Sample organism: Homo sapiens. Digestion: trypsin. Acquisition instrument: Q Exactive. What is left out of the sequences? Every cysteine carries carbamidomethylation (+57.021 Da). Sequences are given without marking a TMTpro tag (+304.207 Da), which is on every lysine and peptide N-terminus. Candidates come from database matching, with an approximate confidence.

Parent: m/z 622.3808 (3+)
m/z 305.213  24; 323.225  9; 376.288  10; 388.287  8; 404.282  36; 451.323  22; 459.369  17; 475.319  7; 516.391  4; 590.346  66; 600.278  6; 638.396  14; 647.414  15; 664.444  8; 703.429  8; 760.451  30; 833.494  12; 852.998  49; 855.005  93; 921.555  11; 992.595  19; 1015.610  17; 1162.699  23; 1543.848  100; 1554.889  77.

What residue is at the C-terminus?
Lysine (K).

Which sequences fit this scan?
1. VADIGLAAWGRK | secure

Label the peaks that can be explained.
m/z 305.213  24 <tag ion>; 323.225  9 <?>; 376.288  10 <a1>; 388.287  8 <?>; 404.282  36 <b1>; 451.323  22 <y1>; 459.369  17 <?>; 475.319  7 <b2>; 516.391  4 <?>; 590.346  66 <b3>; 600.278  6 <?>; 638.396  14 <y9^2>; 647.414  15 <y3-NH3>; 664.444  8 <y3>; 703.429  8 <b4>; 760.451  30 <b5>; 833.494  12 <y4-NH3>; 852.998  49 <?>; 855.005  93 <?>; 921.555  11 <y5>; 992.595  19 <y6>; 1015.610  17 <b8>; 1162.699  23 <y8>; 1543.848  100 <?>; 1554.889  77 <?>.

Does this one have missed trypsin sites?
1 in total, after R11.